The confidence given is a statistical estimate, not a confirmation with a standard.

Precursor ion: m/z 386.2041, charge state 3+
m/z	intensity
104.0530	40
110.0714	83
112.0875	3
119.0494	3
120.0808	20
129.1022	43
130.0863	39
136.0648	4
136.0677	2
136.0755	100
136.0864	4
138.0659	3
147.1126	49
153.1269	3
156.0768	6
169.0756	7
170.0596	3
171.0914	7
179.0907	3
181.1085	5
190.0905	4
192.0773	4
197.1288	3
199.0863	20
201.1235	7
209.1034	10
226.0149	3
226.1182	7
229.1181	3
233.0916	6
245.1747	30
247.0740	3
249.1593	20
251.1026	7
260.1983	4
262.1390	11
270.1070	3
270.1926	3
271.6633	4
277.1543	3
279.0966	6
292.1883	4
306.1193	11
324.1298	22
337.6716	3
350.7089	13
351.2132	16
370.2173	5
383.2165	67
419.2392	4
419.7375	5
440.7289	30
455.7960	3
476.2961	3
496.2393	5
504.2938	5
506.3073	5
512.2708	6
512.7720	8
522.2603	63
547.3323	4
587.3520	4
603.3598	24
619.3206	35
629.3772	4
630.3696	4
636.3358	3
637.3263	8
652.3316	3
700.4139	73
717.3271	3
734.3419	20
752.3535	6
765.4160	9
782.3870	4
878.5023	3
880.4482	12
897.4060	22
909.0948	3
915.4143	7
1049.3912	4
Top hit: LYDLRSFDK, confident, 99%
Mods: none; Molecular formula: C53H81N13O16; Mass error: -1.7 ppm; Intensity explained: 42%; Cleavages seen: 6 of 8; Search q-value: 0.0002; Protein match: WD repeat-containing protein 82 (WDR82, Q6UXN9); Position in protein: 173-181; Protein's organism: Homo sapiens
Annotated peaks:
147.1126	y1
262.1390	y2
496.2393	y4
383.2165	y6++
880.4482	y7
440.7289	y7++
522.2603	y8++
277.1543	b2
129.1022	y1-H2O
130.0863	y1-NH3
249.1593	a2
504.2938	internal-LRSF
112.0875	imm(R-NH3)
120.0808	imm(F)
136.0755	imm(Y)

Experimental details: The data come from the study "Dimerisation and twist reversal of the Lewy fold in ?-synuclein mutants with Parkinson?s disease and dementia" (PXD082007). Sample from Homo sapiens. Recorded for this sample: material: brain; extract: sarkosyl-insoluble fraction; clinical group: Parkinson's disease; method: label-free LC-MS/MS, Q Exactive Plus. The peptides come from proteins digested with trypsin. MS/MS fragmentation: HCD.